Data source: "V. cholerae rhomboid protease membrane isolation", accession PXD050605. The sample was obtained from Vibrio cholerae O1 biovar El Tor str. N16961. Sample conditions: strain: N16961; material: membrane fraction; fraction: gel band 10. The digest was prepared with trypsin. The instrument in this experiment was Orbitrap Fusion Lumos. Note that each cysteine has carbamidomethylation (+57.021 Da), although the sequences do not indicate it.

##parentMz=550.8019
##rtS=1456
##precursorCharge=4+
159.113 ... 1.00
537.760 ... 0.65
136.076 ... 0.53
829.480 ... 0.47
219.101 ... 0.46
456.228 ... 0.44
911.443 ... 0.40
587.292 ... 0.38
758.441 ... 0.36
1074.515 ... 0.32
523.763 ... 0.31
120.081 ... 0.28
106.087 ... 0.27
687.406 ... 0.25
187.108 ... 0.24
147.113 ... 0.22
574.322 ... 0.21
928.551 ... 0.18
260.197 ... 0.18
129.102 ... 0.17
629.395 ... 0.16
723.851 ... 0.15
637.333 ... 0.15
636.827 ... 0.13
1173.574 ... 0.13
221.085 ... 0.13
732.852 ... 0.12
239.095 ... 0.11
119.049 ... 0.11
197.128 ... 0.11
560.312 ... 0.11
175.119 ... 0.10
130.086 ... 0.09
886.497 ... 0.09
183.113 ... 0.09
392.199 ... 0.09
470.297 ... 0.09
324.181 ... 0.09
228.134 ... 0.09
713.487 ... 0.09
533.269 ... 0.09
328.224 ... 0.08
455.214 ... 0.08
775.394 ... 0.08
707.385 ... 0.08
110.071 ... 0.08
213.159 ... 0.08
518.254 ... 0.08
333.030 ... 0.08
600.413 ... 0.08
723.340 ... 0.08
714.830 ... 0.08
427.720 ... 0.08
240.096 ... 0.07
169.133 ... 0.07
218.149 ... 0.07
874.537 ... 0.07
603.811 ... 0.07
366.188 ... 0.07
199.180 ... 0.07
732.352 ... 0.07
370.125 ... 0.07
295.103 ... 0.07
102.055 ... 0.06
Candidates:
* RHFEVNAGYVVVAALNELAK: almost certain
Molecular formula: C100H158N28O28; Precursor error: -0.7 ppm; Taxon: Vibrio cholerae; Residues whose order the peaks leave open: R1-N6, N16-L18
Assigned peaks: 537.760 is b9++; 136.076 is immonium Y; 829.480 is y8; 456.228 is b8++; 911.443 is b8; 587.292 is b10++; 758.441 is y7; 1074.515 is b9; 120.081 is immonium F; 687.406 is y6; 147.113 is y1; 574.322 is y5; 928.551 is y9; 129.102 is y1-H2O; 637.333 is b11++ isotope; 636.827 is b11++; 1173.574 is b10; 130.086 is y1-NH3; 392.199 is b6++; 228.134 is LN internal; 110.071 is immonium H; 427.720 is b7++; 218.149 is y2; 102.055 is immonium E